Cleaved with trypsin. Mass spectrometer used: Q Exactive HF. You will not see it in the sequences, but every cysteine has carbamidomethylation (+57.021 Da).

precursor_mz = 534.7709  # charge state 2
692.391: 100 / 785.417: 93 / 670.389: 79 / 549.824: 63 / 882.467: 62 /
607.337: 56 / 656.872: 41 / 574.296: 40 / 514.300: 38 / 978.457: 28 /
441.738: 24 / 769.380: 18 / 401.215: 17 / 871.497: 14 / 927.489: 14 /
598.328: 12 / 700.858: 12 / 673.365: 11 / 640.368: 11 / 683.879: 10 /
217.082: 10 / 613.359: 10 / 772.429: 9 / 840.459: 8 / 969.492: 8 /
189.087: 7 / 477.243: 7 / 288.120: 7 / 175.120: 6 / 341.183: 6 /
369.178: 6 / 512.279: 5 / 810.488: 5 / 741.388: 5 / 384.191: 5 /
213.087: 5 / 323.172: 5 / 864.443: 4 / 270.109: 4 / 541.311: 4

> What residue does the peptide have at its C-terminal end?
Arginine, R.

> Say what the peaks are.
175.120 (y1); 270.109 (int(PDG)); 369.178 (int(PDGV)); 384.191 (y3-NH3); 401.215 (y3); 441.738 (y8^2+); 514.300 (y4); 670.389 (y6); 785.417 (y7); 882.467 (y8)

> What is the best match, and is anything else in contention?
GEPDGVLPER [99%]